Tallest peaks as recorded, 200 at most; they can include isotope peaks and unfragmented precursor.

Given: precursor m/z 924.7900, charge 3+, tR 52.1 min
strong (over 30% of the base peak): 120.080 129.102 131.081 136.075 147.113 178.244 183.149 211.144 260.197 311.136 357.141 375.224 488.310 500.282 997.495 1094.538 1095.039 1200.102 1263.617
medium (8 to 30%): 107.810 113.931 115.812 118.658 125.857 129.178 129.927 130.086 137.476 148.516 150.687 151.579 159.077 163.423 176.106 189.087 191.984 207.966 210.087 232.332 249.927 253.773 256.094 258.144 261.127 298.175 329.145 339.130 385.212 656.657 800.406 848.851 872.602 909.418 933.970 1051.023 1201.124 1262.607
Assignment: ESGTPLSAYSGILSFHQSGW(diox)FIDLK
Confidence in the match: long shot, 35%
Measured neutral mass: 2771.348 Da
Explained peaks: 147.113 y1 | 260.197 y2 | 375.224 y3 | 488.310 y4 | 997.495 y8 | 1262.607 y10 | 933.970 y16++ | 1051.023 y18++ | 1094.538 y19++ | 129.102 y1-H2O | 130.086 y1-NH3 | 256.094 b3-H2O | 357.141 b4-H2O | 189.087 a2 | 258.144 internal SGI | 298.175 internal PLS | 120.080 immonium F | 136.075 immonium Y | 1095.039 y19++ M+1

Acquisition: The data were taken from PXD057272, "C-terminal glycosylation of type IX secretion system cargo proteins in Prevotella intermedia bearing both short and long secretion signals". Species: Prevotella intermedia ATCC 25611 = DSM 20706. Sample conditions: strain: ATCC 25611; medium: brain-heart infusion and tryptic soy broth with hemin, vitamin K and cysteine; time: 24 h growth. Enzyme used for proteolysis: trypsin. Instrument of acquisition: Orbitrap Fusion Lumos.